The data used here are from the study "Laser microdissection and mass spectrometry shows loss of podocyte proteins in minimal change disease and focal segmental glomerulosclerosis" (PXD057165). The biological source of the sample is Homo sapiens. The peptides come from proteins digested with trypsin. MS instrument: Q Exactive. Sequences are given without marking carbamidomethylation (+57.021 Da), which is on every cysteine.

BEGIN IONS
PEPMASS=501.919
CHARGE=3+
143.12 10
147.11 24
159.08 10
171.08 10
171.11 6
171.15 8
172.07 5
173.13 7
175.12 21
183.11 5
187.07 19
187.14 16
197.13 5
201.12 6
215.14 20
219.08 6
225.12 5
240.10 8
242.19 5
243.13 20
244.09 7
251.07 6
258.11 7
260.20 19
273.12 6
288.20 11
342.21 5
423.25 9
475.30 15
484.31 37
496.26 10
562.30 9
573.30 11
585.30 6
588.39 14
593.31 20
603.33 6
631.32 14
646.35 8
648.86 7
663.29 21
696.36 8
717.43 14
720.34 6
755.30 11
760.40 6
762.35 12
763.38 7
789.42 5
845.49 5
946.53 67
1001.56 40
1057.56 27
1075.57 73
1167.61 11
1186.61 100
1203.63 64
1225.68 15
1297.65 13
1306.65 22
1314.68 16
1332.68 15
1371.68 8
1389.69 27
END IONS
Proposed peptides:
1. GGGEQETQELASK(me)R (fairly high, 85%)
Modified residues: methylation on K13
Share of listed intensity explained: 57%
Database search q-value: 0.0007
Source protein: Transcriptional regulator protein Pur-beta (PURB, Q96QR8)
Protein positions: 25-38
Species: Homo sapiens
Observed mass: 1502.735 Da
Stretches of unproven order: A11-K13
Explained peaks:
175.12	y(1)
475.30	y(4)
588.39	y(5)
717.43	y(6)
845.49	y(7)
423.25	y(7)++
946.53	y(8)
1075.57	y(9)
1203.63	y(10)
1332.68	y(11)
1389.69	y(12)
172.07	b(3)
1057.56	y(9)-H2O
1186.61	y(10)-NH3
593.31	y(10)-H2O++
1314.68	y(11)-H2O
1371.68	y(12)-H2O
159.08	internal AS
187.07	internal GE
215.14	internal EL-CO
225.12	internal EL-H2O
240.10	internal EQ-H2O
243.13	internal EL
244.09	internal GGE
258.11	internal EQ